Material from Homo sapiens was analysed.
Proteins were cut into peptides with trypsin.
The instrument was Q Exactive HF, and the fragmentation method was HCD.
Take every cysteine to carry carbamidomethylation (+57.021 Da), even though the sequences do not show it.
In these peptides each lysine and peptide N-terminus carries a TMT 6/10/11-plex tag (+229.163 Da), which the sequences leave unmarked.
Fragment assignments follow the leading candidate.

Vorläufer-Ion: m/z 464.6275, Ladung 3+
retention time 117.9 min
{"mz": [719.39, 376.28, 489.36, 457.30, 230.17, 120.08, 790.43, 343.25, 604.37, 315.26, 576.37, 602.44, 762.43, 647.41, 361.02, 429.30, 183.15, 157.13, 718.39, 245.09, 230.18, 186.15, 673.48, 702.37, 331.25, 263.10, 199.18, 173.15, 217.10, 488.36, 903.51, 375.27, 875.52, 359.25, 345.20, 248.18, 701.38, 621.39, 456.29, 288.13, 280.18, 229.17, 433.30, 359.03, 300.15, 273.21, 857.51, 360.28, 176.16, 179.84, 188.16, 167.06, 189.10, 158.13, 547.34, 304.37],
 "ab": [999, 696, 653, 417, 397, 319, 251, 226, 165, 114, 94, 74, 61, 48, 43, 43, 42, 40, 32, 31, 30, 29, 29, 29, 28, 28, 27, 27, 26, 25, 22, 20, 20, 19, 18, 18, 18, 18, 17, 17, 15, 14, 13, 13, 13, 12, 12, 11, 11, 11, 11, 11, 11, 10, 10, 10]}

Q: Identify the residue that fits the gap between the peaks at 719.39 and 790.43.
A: Observed 71.04, residue mass 71.04, matched to alanine (A).

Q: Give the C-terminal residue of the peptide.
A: Lysine, written K.

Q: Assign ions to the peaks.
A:
| m/z | ion |
|---|---|
| 376.28 | y1 |
| 489.36 | y2 |
| 602.44 | y3 |
| 673.48 | y4 |
| 343.25 | b1 |
| 457.30 | b2 |
| 604.37 | b3 |
| 719.39 | b4 |
| 790.43 | b5 |
| 903.51 | b6 |
| 359.25 | y1-NH3 |
| 701.38 | b4-H2O |
| 702.37 | b4-NH3 |
| 315.26 | a1 |
| 429.30 | a2 |
| 576.37 | a3 |
| 762.43 | a5 |
| 875.52 | a6 |
| 263.10 | int FD |
| 120.08 | immonium F |
| 230.17 | whole tag |

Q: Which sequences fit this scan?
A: INFDALLK (very strong, 99%)

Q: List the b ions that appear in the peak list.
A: b1, b2, b3, b4, b5 and b6.